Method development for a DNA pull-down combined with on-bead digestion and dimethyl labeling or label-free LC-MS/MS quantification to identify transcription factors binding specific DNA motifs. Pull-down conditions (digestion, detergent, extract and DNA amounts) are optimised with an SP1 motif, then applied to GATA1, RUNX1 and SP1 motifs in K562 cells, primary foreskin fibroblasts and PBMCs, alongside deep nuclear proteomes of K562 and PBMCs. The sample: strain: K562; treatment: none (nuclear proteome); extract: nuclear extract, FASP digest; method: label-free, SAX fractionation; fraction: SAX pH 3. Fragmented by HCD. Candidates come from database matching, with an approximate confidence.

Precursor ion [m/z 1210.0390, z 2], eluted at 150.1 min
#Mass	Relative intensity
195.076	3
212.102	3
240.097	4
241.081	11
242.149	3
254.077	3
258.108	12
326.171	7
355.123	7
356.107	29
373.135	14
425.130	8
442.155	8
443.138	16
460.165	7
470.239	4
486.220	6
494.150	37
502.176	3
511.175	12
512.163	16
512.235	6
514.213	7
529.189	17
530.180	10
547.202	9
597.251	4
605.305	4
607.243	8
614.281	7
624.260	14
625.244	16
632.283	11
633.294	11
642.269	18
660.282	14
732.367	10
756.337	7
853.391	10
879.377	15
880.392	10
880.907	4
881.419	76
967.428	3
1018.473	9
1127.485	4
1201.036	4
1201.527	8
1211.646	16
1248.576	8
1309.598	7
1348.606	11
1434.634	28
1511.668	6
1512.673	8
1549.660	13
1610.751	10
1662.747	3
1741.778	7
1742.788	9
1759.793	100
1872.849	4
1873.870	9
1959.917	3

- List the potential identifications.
  QEDSSLPLDGETEHPPFQYVM (99%)

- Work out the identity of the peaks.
  - 881.419: y7+
- 1018.473: y8+
- 1248.576: y10+
- 1434.634: y12+
- 1549.660: y13+
- 1662.747: y14+
- 1759.793: y15+
- 880.392: y15++
- 1959.917: y17+
- 258.108: b2+
- 373.135: b3+
- 460.165: b4+
- 547.202: b5+
- 660.282: b6+
- 1741.778: y15-H2O+
- 1742.788: y15-NH3+
- 240.097: b2-H2O+
- 241.081: b2-NH3+
- 355.123: b3-H2O+
- 356.107: b3-NH3+
- 442.155: b4-H2O+
- 443.138: b4-NH3+
- 529.189: b5-H2O+
- 530.180: b5-NH3+
- 642.269: b6-H2O+
- 853.391: b8-NH3+
- 967.428: b9-H2O+
- 632.283: a6+
- 1201.036: prec-H2O++
- 1201.527: prec-NH3++
- 326.171: PLD internal
- 470.239: PPFQ internal
- 512.235: PLDGE internal
- 732.367: PPFQYV internal